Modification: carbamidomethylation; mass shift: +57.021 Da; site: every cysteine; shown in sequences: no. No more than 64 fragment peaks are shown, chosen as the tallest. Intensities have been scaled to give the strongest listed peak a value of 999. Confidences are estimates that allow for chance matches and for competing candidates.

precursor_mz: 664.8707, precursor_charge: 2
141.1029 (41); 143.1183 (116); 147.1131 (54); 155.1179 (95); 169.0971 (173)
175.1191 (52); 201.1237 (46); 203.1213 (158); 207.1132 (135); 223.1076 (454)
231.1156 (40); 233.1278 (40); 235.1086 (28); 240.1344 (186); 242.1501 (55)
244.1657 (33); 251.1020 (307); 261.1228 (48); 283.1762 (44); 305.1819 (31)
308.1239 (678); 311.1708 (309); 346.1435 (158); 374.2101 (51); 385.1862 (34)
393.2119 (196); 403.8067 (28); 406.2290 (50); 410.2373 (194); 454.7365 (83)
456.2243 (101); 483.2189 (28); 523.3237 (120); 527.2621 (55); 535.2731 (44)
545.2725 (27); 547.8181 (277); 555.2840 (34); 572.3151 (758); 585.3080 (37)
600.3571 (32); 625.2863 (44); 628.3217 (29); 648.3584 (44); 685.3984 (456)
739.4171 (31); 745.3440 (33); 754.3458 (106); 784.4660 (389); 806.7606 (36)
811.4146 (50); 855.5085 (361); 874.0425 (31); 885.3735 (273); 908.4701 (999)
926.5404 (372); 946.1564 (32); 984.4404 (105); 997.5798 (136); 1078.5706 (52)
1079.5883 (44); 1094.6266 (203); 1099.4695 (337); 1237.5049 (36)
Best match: SFPAAAVLPTGAAR
Probability: 99%
Next best: none
Mods: none | Calculated monoisotopic mass: 1327.7248 Da | Precursor error: +1.5 ppm | Explained intensity: 45% | Backbone bonds with an ion: 9 of 13 | Protein: Vacuolar protein sorting-associated protein 37D (VPS37D, Q86XT2) | Location: 192-205 | Organism: Homo sapiens | Precursor neutral mass: 1327.727 Da | Order not shown by the fragments: S1-F2, P9-T10, G11-A13
Marked peaks: y1 = 175.12; y4 = 374.21; y6 = 572.32; y7 = 685.40; y8 = 784.47; y9 = 855.51; y10 = 926.54; y11 = 997.58; y12 = 1094.63; y12(2+) = 547.82; b2 = 235.11; b6 = 545.27; y6-NH3 = 555.28; b4-H2O = 385.19; b5-H2O = 456.22; b6-H2O = 527.26; b8-H2O = 739.42; a2 = 207.11; internal-PAA = 240.13; internal-AAV = 242.15; internal-PAAA = 311.17; internal-PAAAV = 410.24; internal-PAAAVL = 523.32

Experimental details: Taxonomy: Homo sapiens. Conditions of this sample: strain: HEK293T; material: virus-like particles; genotype: GAG-RNF41 bait. Proteins were cut into peptides with trypsin. Which fragmentation method? HCD.